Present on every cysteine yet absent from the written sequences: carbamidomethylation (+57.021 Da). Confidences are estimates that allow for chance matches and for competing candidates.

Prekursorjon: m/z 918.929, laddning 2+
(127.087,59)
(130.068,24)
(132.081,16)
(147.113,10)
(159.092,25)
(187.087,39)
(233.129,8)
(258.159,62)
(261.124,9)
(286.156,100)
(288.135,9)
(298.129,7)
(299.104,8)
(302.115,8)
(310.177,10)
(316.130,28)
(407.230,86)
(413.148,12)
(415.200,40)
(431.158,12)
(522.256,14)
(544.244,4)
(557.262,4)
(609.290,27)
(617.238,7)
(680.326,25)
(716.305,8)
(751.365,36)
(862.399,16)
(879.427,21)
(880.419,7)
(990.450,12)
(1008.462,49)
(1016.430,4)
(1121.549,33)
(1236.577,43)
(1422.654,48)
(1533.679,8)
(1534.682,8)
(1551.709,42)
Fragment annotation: 286.156 b2 | 407.230 y3 | 258.159 a2 | 1008.462 y9 | 1422.654 y12 | 1236.577 y11 | 1551.709 y13 | 415.200 b3 | 751.365 y7 | 1121.549 y10 | 316.130 int WE | 609.290 y5 | 159.092 W immonium | 680.326 y6 | 879.427 y8 | 862.399 y8-NH3 | 522.256 y4 | 431.158 int EWD | 413.148 int EWD-H2O | 990.450 y9-H2O | 310.177 y2 | 147.113 y1 | 261.124 int PY | 288.135 int WE-CO | 1534.682 y13-NH3 | 233.129 int PY-CO | 302.115 int WD | 716.305 b5 | 1533.679 y13-H2O | 617.238 int WEWD | 544.244 int EWDI
Proposed peptide: VWEWDIEQAASDPYK - 99%
Mods: none
Formula: C85H117N19O27
Monoisotopic mass: 1835.8366 Da
Explained intensity: 83%
Cleavages seen: 13 of 14
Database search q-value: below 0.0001
Protein: Sugar ABC transporter, periplasmic sugar-binding protein (BruAb1_0230, Q57FE7)
Residues the ladder does not order: V1-W2

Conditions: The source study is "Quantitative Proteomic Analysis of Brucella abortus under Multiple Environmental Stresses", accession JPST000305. The sample comes from Brucella abortus. Experimental condition: strain: 104-M; material: cells. The peptides come from proteins digested with trypsin. Instrument used: Q Exactive.